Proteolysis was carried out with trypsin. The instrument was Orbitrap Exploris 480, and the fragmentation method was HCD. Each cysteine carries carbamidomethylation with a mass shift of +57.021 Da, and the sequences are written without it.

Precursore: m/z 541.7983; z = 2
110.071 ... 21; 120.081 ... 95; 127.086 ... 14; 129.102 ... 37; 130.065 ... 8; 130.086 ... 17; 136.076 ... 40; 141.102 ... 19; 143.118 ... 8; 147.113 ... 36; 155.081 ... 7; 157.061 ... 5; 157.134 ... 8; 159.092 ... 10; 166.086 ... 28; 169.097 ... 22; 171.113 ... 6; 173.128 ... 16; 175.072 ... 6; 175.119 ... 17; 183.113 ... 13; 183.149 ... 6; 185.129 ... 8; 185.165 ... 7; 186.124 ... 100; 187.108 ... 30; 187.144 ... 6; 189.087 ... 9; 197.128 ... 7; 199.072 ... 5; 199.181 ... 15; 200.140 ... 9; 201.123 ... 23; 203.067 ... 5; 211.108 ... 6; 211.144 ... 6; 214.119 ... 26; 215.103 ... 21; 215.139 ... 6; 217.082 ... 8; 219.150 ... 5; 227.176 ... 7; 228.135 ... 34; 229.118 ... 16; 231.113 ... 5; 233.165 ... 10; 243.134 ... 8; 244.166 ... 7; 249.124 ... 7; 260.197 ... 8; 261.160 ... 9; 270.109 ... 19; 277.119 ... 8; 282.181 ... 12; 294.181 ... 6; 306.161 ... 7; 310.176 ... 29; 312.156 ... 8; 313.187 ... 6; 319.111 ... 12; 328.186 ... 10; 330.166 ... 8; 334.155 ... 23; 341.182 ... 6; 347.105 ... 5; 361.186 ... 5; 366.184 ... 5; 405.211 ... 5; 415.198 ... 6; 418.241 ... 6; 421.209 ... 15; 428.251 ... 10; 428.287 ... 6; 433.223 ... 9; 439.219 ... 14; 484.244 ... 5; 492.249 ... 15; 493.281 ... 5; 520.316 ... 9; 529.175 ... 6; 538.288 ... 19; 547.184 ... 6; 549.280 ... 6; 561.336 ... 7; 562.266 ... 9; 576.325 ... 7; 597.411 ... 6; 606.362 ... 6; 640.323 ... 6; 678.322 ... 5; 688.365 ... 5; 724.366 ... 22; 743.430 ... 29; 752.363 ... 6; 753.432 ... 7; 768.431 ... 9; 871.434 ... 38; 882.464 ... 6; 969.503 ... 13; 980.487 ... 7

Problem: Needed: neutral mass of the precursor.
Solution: 1081.582 Da, where the mass equals 2 times (m/z − 1.00728).

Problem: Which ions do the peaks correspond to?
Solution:
y1 +K	147.113
y2 +F	294.181
y4 +AQ	493.281
y5 +L	606.362
y6 +F	753.432
y7 +E	882.464
y8 +S	969.503
b2 +IS	201.123
b3 +E	330.166
y1-H2O	129.102
y1-NH3	130.086
y3-NH3	405.211
y7-NH3(2+)	433.223
b2-H2O	183.113
b3-H2O	312.156
a2	173.128
int. LAQ	313.187
imm(F)	120.081

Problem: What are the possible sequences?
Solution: ISEFLAQFK [very high]
Probably mixed in: NVFWVEYK (2+), giving b2 214.119, y2 310.176, b3 361.186, y3 439.219, y4 538.288, y5 724.366, y6 871.434